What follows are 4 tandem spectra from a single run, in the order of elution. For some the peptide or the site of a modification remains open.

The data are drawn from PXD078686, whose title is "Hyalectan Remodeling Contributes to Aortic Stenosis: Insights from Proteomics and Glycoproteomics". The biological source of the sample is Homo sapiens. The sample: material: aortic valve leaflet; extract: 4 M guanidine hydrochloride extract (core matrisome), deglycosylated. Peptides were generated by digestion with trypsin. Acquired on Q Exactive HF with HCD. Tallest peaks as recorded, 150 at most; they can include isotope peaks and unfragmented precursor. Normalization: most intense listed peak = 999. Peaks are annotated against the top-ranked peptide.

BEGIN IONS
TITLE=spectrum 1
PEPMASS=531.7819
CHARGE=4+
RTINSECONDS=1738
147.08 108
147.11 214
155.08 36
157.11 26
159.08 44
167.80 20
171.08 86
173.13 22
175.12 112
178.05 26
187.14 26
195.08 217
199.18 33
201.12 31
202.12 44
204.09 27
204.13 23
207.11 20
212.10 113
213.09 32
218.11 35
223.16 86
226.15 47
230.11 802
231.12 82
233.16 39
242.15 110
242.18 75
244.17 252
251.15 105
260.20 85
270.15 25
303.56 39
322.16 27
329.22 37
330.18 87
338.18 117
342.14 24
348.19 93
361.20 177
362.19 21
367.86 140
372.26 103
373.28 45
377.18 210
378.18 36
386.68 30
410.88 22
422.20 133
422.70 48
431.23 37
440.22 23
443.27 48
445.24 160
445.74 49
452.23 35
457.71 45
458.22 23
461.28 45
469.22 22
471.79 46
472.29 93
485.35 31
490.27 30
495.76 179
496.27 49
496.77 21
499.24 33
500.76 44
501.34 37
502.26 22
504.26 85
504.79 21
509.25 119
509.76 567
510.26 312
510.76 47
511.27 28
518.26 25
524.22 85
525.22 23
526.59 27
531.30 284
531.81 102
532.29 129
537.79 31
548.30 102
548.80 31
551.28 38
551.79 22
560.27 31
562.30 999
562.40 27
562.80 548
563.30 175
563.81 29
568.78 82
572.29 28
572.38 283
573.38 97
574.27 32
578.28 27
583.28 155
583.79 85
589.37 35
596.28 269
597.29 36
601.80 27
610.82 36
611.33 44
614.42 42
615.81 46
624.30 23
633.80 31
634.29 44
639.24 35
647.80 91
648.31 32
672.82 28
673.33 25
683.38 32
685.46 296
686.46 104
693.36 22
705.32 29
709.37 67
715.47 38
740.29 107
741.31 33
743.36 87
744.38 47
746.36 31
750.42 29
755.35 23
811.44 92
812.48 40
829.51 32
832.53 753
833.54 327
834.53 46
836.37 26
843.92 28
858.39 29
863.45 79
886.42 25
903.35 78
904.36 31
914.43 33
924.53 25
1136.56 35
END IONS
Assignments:
m/z 147.11: y1
m/z 187.14: y3^2
m/z 242.18: y2-H2O
m/z 260.20: y2
m/z 373.28: y3
m/z 445.24: b10^2
m/z 445.74: b10^2 isotope
m/z 500.76: b11-H2O^2
m/z 501.34: y4
m/z 509.76: b11^2
m/z 510.26: b11^2 isotope
m/z 510.76: b11^2 2nd isotope
m/z 574.27: b12-H2O^2
m/z 583.28: b12^2
m/z 583.79: b12^2 isotope
m/z 614.42: y5
m/z 647.80: b13^2
m/z 648.31: b13^2 isotope
m/z 715.47: y6
m/z 755.35: b15^2
m/z 812.48: y7-NH3
m/z 829.51: y7
Possible peptides:
- RPPGRPGGGGEM[Oxidation]ENTLQLIK selected as M+1: 95%

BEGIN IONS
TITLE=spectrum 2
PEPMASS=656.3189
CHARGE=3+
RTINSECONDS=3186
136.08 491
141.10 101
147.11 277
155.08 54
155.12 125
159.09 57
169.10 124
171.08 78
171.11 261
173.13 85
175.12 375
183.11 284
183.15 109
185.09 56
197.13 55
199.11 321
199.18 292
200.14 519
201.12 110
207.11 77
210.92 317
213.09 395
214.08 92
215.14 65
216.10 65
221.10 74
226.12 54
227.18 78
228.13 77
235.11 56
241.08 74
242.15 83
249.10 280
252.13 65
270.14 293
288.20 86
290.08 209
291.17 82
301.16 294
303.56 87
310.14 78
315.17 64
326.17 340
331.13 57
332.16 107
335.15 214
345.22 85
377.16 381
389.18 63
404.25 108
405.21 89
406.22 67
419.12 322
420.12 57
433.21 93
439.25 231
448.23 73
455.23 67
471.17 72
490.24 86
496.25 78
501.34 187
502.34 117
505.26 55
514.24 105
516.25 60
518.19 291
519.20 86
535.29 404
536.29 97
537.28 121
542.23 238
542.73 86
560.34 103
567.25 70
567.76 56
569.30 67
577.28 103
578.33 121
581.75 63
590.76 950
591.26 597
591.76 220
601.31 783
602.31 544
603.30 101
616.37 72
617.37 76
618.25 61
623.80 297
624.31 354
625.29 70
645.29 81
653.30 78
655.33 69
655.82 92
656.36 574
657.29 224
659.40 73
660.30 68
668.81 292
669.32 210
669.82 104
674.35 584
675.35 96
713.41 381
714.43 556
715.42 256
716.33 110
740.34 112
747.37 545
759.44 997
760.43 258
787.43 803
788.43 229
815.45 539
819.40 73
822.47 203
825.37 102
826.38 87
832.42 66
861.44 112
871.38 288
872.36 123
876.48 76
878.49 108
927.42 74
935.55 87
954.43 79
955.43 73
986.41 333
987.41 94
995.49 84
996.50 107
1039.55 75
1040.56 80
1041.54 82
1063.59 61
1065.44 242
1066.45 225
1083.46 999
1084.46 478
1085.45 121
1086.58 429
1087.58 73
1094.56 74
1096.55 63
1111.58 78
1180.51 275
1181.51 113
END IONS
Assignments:
m/z 136.08: Y immonium
m/z 175.12: y1
m/z 288.20: y2
m/z 310.14: internal PPD
m/z 448.23: y3
m/z 542.23: y8^2
m/z 542.73: y8^2 isotope
m/z 569.30: b5-H2O
m/z 577.28: y4
m/z 581.75: y9-H2O^2
m/z 590.76: y9^2
m/z 591.26: y9^2 isotope
m/z 591.76: y9^2 2nd isotope
m/z 674.35: b6
m/z 675.35: b6 isotope
m/z 740.34: y5
m/z 759.44: a7
m/z 760.43: a7 isotope
m/z 787.43: b7
m/z 788.43: b7 isotope
m/z 871.38: y6
m/z 986.41: y7
m/z 987.41: y7 isotope
m/z 1065.44: y8-H2O
m/z 1066.45: y8-H2O isotope
m/z 1083.46: y8
m/z 1084.46: y8 isotope
m/z 1096.55: b10
m/z 1180.51: y9
m/z 1181.51: y9 isotope
Possible peptides:
- RISETSLPPDMYEC[Carbamidomethyl]LR: 99%
Precursor mass error: +3.1 ppm

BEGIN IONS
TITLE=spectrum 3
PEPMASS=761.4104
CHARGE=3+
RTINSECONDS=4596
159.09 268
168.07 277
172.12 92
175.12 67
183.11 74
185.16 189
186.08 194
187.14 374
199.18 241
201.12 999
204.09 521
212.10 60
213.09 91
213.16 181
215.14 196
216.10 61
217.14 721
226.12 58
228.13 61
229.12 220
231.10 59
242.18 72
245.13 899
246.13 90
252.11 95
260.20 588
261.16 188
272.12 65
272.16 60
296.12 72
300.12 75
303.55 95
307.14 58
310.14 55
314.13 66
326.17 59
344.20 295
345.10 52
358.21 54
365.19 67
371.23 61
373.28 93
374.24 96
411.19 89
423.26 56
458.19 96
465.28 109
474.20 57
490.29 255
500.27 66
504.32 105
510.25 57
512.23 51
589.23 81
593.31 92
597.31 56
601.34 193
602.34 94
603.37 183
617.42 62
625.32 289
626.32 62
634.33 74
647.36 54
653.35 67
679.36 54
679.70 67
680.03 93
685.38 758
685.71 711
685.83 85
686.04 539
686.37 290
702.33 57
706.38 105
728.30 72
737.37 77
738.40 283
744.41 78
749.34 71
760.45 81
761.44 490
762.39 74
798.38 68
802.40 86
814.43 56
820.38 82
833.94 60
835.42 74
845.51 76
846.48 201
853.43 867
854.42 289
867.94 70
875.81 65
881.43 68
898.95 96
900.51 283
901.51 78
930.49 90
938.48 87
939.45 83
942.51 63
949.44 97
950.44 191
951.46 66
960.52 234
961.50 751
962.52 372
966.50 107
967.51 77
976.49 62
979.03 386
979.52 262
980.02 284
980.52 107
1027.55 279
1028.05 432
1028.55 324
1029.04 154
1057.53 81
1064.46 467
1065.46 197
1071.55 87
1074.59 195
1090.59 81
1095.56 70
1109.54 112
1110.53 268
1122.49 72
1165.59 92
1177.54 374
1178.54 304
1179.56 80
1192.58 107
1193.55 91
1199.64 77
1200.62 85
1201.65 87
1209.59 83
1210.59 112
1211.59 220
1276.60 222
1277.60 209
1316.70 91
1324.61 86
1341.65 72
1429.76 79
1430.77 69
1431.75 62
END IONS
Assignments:
m/z 201.12: a2
m/z 229.12: b2
m/z 242.18: y2-H2O
m/z 260.20: y2
m/z 296.12: internal PDT-H2O
m/z 310.14: internal PPD
m/z 314.13: internal PDT
m/z 326.17: b3
m/z 371.23: y3-H2O
m/z 411.19: internal PPDT
m/z 490.29: y4
m/z 512.23: internal PPDTT
m/z 601.34: y10^2
m/z 603.37: y5
m/z 625.32: internal PPDTTL
m/z 626.32: internal PPDTTL isotope
m/z 706.38: y12-H2O^2
m/z 835.42: b8-H2O
m/z 846.48: y7
m/z 853.43: b8
m/z 930.49: y16^2
m/z 938.48: b17-H2O^2
m/z 942.51: y8-H2O
m/z 960.52: y8
m/z 966.50: b9
m/z 967.51: b9 isotope
m/z 979.03: y17^2
m/z 1027.55: y18^2
m/z 1028.05: y18^2 isotope
m/z 1028.55: y18^2 2nd isotope
m/z 1071.55: y9-NH3
m/z 1316.70: y11
Possible peptides:
- DLPPDTTLLDLQNN[Deamidated]KITEIK: 50%
- DLPPDTTLLDLQN[Deamidated]NKITEIK: 40%
- DLPPDTTLLDLQ[Deamidated]NNKITEIK: 5%

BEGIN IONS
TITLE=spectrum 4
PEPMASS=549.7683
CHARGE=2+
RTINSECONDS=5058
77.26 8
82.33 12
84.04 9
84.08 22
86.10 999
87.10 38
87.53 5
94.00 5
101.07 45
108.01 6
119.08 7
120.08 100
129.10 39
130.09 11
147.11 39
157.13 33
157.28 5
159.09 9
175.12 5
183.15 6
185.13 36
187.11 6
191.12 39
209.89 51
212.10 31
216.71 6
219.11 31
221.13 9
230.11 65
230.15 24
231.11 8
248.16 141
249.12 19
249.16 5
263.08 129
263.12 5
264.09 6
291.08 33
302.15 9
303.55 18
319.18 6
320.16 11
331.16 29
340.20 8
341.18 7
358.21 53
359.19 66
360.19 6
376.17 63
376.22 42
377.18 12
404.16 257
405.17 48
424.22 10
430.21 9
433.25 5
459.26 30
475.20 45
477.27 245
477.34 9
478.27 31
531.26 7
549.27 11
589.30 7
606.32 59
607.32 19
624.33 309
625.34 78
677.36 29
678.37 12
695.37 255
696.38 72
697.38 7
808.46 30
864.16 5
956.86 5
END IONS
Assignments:
m/z 84.04: Q-NH3 immonium
m/z 84.08: K-NH3 immonium
m/z 86.10: L/I immonium
m/z 87.10: L/I immonium isotope
m/z 101.07: Q immonium
m/z 120.08: F immonium
m/z 129.10: y1-H2O
m/z 130.09: y1-NH3
m/z 147.11: y1
m/z 157.13: internal LA-CO
m/z 185.13: internal LA
m/z 191.12: internal AF-CO
m/z 212.10: internal TQ-H2O
m/z 219.11: internal AF
m/z 221.13: internal FT-CO
m/z 230.11: internal TQ
m/z 230.15: y2-H2O
m/z 231.11: internal FT-H2O
m/z 248.16: y2
m/z 249.12: internal FT
m/z 249.16: y2 isotope
m/z 263.08: a2
m/z 264.09: a2 isotope
m/z 291.08: b2
m/z 302.15: internal AFT-H2O
m/z 320.16: internal AFT
m/z 331.16: internal TQT
m/z 358.21: y3-H2O
m/z 359.19: y3-NH3
m/z 360.19: y3-NH3 isotope
m/z 376.17: a3
m/z 376.22: y3
m/z 404.16: b3
m/z 405.17: b3 isotope
m/z 433.25: internal LAFT
m/z 459.26: y4-H2O
m/z 475.20: b4
m/z 477.27: y4
m/z 478.27: y4 isotope
m/z 606.32: y5-H2O
m/z 607.32: y5-H2O isotope
m/z 624.33: y5
m/z 625.34: y5 isotope
m/z 677.36: y6-H2O
m/z 678.37: y6-H2O isotope
m/z 695.37: y6
m/z 696.38: y6 isotope
m/z 697.38: y6 2nd isotope
m/z 808.46: y7
Possible peptides:
- C[Pyro-carbamidomethyl]FLAFTQTK: 75%